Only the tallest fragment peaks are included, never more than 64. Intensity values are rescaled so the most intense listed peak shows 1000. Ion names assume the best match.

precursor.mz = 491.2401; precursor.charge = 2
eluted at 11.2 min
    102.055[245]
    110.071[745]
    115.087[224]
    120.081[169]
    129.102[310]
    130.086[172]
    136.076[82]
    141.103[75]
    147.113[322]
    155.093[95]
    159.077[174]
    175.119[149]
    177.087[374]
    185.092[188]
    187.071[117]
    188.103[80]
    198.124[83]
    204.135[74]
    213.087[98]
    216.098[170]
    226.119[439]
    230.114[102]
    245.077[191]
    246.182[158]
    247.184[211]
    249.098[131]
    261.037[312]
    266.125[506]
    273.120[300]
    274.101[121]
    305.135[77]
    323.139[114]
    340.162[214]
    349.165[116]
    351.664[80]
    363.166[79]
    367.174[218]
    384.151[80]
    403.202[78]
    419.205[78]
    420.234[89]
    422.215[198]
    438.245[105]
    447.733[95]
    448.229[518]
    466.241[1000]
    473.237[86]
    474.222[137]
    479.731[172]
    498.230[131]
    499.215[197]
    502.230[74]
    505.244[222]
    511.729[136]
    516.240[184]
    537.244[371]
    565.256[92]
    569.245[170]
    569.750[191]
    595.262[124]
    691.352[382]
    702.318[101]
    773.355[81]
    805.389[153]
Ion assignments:
177.09 → y2 +TG
516.24 → y5 +PQN
266.13 → b2 +HQ
367.17 → b3 +T
466.24 → b4 +V
691.35 → b6 +PQ
805.39 → b7 +N
403.20 → b7²⁺
159.08 → y2-H2O
273.12 → y3-H2O
274.10 → y3-NH3
498.23 → y5-H2O
499.22 → y5-NH3
249.10 → b2-NH3
349.17 → b3-H2O
448.23 → b4-H2O
438.25 → a4
188.10 → int. NT-CO
198.12 → int. PQ-CO
216.10 → int. NT
226.12 → int. PQ
230.11 → int. QT
340.16 → int. PQN
110.07 → immonium H
Likeliest peptide: HQTVPQNTG (almost certain, 98%)
Molecular formula: C40H64N14O15; Monoisotopic mass: 980.4676 Da; Mass error: -1.9 ppm; Protein match: Serotransferrin (TF, P02787); Order not shown by the fragments: H1-Q2, P5-Q6, T8-G9

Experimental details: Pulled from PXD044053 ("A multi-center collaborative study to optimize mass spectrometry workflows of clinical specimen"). The specimen is from Homo sapiens. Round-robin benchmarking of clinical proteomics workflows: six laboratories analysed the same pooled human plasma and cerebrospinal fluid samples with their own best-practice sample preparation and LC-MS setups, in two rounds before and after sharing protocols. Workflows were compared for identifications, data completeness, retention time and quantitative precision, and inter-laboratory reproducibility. Protease used: trypsin. Fragmented by HCD.